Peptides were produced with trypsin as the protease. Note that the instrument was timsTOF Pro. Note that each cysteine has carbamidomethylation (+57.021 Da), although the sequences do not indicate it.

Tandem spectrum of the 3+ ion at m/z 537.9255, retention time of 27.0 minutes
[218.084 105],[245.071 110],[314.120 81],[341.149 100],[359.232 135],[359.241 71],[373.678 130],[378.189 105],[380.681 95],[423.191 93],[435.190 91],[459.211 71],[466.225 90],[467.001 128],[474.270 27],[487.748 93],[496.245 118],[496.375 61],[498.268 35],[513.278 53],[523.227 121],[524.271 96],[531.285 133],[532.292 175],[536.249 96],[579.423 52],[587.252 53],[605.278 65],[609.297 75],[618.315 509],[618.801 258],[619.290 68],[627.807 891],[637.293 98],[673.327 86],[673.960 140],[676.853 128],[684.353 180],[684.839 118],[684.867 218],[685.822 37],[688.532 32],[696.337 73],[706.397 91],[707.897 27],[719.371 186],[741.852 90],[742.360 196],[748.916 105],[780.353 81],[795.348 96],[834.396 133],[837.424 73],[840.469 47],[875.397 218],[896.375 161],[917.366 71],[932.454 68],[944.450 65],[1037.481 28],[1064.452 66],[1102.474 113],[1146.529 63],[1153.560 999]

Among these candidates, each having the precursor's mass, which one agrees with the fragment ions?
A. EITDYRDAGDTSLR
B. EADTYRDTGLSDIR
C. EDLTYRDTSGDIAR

C, peptide EDLTYRDTSGDIAR.

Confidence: confident
Fragment ions:
y3 359.241
b6-H2O++ 380.681
b4 459.211
y4 474.270
y5-H2O 513.278
y5 531.285
internal TYRD 536.249
y6 618.315
y11-H2O++ 618.801
y11-NH3++ 619.290
y11++ 627.807
y12++ 684.353
y7 719.371
y13++ 741.852
y8 834.396
b7-H2O 875.397
b9-NH3 1064.452
y10 1153.560